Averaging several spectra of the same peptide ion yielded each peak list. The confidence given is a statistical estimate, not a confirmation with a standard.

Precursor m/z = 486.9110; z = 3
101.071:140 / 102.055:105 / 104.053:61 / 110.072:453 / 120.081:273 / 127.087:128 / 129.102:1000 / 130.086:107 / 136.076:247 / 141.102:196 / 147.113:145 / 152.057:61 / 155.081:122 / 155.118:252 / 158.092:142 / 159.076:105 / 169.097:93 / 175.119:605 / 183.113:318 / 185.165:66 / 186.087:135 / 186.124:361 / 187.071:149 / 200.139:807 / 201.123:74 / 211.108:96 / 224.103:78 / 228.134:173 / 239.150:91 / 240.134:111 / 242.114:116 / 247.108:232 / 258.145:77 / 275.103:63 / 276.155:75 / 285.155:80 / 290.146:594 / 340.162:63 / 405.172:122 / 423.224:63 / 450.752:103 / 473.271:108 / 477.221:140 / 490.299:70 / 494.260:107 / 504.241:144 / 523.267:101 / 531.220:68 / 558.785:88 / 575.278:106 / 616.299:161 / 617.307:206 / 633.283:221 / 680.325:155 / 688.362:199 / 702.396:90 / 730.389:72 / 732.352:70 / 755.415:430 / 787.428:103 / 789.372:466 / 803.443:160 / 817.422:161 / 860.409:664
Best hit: NLDAGKAGVEVDDR
Est. probability: 0.99
Modified residues: none | Formula: C59H99N19O24 | Intensity explained: 37% | Species: Escherichia coli | Order not fixed by the main ion series: N1-L2, G5-K6
Peak labels: [(175.119, "y1 +R"), (290.146, "y2 +D"), (405.172, "y3 +D"), (504.241, "y4 +V"), (633.283, "y5 +E"), (732.352, "y6 +V"), (789.372, "y7 +G"), (860.409, "y8 +A"), (523.267, "y10(2+) +GK"), (558.785, "y11(2+) +A"), (616.299, "y12(2+) +D"), (228.134, "b2 +NL"), (158.092, "y1-NH3"), (211.108, "b2-NH3"), (200.139, "a2"), (102.055, "immonium E")]

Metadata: The sample was prepared from Escherichia coli. MS/MS fragmentation: HCD.